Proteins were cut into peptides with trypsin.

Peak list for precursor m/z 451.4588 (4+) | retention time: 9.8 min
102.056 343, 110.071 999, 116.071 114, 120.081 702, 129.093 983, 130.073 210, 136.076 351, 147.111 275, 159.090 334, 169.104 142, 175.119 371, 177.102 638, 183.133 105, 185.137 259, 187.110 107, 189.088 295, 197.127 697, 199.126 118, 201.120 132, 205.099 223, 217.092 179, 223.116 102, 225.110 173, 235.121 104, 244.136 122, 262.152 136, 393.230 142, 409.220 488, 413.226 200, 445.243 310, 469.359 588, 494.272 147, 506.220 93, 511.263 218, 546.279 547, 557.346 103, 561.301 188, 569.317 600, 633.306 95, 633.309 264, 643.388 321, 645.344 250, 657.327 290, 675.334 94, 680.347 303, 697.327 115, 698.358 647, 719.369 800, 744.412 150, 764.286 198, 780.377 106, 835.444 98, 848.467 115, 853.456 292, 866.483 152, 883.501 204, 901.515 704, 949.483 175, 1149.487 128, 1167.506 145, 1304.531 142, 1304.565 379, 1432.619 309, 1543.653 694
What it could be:
  EIQGAHEEEFSHFSR, probability 0.99
Elemental formula: C78H111N23O27
Calculated mass: 1801.8020 Da
Cleavages seen: 9 of 14
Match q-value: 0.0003
Measured neutral mass: 1801.806 Da
Matched peaks:
110.07 Imm-H
120.08 Imm-F
1543.65 y13-NH3
546.28 y4
409.22 y3
1304.57 y10
175.12 y1
102.06 a1
1432.62 y12
633.31 y5
1167.51 y9
262.15 y2
1149.49 y9-H2O
244.14 y2-H2O
780.38 y6